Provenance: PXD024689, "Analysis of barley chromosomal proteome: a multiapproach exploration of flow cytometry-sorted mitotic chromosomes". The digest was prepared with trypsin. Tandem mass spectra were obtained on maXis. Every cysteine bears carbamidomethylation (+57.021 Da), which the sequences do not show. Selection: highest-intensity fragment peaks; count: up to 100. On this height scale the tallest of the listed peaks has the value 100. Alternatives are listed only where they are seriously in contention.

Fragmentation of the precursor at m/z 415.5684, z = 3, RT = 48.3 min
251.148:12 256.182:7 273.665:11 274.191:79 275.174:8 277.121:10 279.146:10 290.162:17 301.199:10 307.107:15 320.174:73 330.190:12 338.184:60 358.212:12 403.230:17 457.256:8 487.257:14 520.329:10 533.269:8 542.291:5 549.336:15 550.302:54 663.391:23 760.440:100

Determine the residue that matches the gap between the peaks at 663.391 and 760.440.
Spacing 97.049 -> proline (P), residue mass 97.053.

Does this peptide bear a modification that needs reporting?
Nope.

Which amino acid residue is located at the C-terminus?
Arginine [R].

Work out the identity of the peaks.
y2 at 274.191, y3 at 403.230, y4 at 550.302, y5 at 663.391, y6 at 760.440, y4-NH3 at 533.269, b3-H2O at 330.190, int FE at 277.121, int SIH-H2O at 320.174, int SIH at 338.184, int PIF at 358.212, int PIFE at 487.257

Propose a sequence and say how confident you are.
FSIHPIFEVR
Probability correct: 0.99

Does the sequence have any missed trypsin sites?
No missed cleavages.